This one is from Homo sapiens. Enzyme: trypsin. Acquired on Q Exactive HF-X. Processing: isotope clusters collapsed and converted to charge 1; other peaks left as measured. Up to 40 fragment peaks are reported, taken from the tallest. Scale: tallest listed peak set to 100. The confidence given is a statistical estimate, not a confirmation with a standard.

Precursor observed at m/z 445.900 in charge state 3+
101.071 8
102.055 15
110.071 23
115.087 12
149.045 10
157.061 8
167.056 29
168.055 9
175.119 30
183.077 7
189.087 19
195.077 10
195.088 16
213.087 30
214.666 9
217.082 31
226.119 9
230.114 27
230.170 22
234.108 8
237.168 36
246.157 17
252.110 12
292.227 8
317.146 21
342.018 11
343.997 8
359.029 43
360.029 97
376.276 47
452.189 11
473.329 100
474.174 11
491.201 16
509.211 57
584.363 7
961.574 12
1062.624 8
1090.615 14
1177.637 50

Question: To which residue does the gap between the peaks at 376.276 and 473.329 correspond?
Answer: The interval measures 97.053 and matches proline (P), residue mass 97.053.

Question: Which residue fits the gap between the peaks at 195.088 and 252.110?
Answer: Gap 57.022: glycine (G), residue mass 57.021.

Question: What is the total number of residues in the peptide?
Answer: 11 residues in total.

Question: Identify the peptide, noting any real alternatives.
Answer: {"GHGAEGPQEPK[TMT6plex]": "very strong"}

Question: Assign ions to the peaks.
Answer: y_2 (473.329), b_6 (509.211), y_1 (376.276), y_2^2 (237.168), imm H (110.071), cleaved tag (230.170), b_2 (195.088), b_6-18 (491.201), imm E (102.055), b_3 (252.110), b_5 (452.189), imm Q (101.071), y_3-18 (584.363)

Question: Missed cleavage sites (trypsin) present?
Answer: No site was missed.

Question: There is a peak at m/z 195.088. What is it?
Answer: m/z 195.088 is due to b_2, that is, the first 2 residues (GH), charge 1+.